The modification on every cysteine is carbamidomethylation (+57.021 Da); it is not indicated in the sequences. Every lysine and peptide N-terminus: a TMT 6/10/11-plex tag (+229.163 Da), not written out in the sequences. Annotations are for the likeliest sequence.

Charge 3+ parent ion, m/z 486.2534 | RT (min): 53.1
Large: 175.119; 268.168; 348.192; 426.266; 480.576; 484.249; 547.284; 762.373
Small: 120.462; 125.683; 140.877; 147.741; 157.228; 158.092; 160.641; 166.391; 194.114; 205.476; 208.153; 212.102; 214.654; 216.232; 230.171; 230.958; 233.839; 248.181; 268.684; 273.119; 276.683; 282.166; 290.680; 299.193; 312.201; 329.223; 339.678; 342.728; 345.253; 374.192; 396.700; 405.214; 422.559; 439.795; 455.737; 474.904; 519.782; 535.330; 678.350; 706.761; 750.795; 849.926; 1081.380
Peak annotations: 175.119 (y1 +R) | 547.284 (y5) | 762.373 (y7 +NT) | 290.680 (b3^2+ +RGH) | 348.192 (b4^2+ +D) | 405.214 (b5^2+ +N) | 455.737 (b6^2+ +T) | 484.249 (b7^2+ +G) | 158.092 (y1-NH3) | 273.119 (y2-NH3) | 426.266 (b2-NH3) | 282.166 (b3-NH3^2+) | 678.350 (b4-NH3) | 339.678 (b4-NH3^2+) | 396.700 (b5-NH3^2+) | 480.576 (parent-NH3^3+) | 230.171 (intact tag)
Likeliest peptide: RGHDNTGVTDR
Match confidence: very strong
Modified residues: only the fixed ones; Theoretical neutral mass: 1455.7381 Da; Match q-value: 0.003

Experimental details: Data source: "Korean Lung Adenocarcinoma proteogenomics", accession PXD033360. The sample was taken from Homo sapiens. Conditions of this sample: material: lung tissue; clinical group: never-smoker lung adenocarcinoma without EGFR or ALK alteration; extract: tryptic peptides, high-pH reversed-phase fraction, global proteome; fraction: 9. The protease used was trypsin. Instrument = Q Exactive; fragmentation = HCD.